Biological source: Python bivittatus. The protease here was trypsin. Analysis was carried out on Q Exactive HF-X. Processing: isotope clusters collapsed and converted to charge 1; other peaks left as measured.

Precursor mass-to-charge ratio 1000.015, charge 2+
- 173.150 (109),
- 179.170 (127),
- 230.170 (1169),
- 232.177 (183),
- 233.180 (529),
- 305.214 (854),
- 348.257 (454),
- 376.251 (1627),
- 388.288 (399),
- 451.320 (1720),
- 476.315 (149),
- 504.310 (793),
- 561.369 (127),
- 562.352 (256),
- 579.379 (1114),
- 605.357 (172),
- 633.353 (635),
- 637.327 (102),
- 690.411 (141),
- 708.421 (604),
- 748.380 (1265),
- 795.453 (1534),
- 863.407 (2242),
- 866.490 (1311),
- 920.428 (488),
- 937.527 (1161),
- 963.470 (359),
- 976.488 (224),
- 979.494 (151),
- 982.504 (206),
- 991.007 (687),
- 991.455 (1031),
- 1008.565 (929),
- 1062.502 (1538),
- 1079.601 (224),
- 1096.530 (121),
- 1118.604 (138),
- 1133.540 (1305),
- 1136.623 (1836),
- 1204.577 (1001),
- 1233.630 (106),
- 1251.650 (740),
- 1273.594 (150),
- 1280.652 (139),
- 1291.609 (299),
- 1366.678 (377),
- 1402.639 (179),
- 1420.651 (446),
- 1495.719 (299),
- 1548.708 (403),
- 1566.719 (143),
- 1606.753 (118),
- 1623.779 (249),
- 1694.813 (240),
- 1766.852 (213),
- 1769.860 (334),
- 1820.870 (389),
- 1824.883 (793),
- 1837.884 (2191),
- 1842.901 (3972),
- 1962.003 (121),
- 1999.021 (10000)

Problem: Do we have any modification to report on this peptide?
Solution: Yes, list a TMTpro tag on the N-terminus and a TMTpro tag on K14.

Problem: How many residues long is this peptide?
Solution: The peptide has 14 residues.

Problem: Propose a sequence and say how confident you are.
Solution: [TMTpro]-AQEDDGAAAASEQK[TMTpro], probability 0.99

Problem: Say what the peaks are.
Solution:
| m/z | ion |
|---|---|
| 451.320 | y1 |
| 579.379 | y2 |
| 708.421 | y3 |
| 795.453 | y4 |
| 866.490 | y5 |
| 937.527 | y6 |
| 1008.565 | y7 |
| 1079.601 | y8 |
| 1136.623 | y9 |
| 1251.650 | y10 |
| 1366.678 | y11 |
| 1495.719 | y12 |
| 1623.779 | y13 |
| 376.251 | b1 |
| 504.310 | b2 |
| 633.353 | b3 |
| 748.380 | b4 |
| 863.407 | b5 |
| 920.428 | b6 |
| 1062.502 | b8 |
| 1133.540 | b9 |
| 1204.577 | b10 |
| 1291.609 | b11 |
| 1420.651 | b12 |
| 1548.708 | b13 |
| 561.369 | y2-H2O |
| 562.352 | y2-NH3 |
| 690.411 | y3-H2O |
| 1118.604 | y9-H2O |
| 1233.630 | y10-H2O |
| 1606.753 | y13-NH3 |
| 1273.594 | b11-H2O |
| 1402.639 | b12-H2O |
| 348.257 | a1 |
| 476.315 | a2 |
| 605.357 | a3 |
| 991.007 | prec-H2O++ |
| 1999.021 | prec |
| 305.214 | intact tag |